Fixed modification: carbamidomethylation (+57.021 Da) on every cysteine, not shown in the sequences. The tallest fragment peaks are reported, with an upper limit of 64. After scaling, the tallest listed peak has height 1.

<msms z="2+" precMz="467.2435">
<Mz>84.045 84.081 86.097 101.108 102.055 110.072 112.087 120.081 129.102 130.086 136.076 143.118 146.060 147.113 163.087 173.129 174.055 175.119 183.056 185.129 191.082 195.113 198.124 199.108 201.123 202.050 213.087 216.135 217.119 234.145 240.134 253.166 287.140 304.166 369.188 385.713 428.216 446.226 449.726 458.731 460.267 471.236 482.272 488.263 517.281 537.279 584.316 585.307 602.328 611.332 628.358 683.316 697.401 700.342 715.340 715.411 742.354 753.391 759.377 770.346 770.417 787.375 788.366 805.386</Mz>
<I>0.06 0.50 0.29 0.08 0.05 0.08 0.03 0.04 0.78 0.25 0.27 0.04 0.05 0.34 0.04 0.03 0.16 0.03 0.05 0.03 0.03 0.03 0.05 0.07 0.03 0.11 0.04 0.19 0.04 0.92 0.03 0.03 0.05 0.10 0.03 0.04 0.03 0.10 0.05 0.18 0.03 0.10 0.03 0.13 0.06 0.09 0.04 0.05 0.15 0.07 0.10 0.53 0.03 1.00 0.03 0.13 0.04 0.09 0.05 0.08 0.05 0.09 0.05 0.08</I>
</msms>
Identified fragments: y1 147.113; y2 234.145; y7 805.386; b5 585.307; b6 700.342; b7 787.375; y1-H2O 129.102; y1-NH3 130.086; y2-H2O 216.135; y2-NH3 217.119; y7-NH3 788.366; b6-NH3 683.316; b7-NH3 770.346; a1 101.108; a7 759.377; parent-NH3++ 458.731; immonium K-NH3 84.081; immonium L/I 86.097
Sequence: KIDN(deam)LDSK
Reliability: fairly confident, 90%
Chemical formula: C39H68N10O16 | Error: -9.7 ppm | Share of listed intensity explained: 65%

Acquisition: Biological source: Borreliella burgdorferi. Experimental condition: run type: fraction series; strain: B31-5A4; extract: total proteome, high pH reversed-phase fractionation; fraction: fraction 5.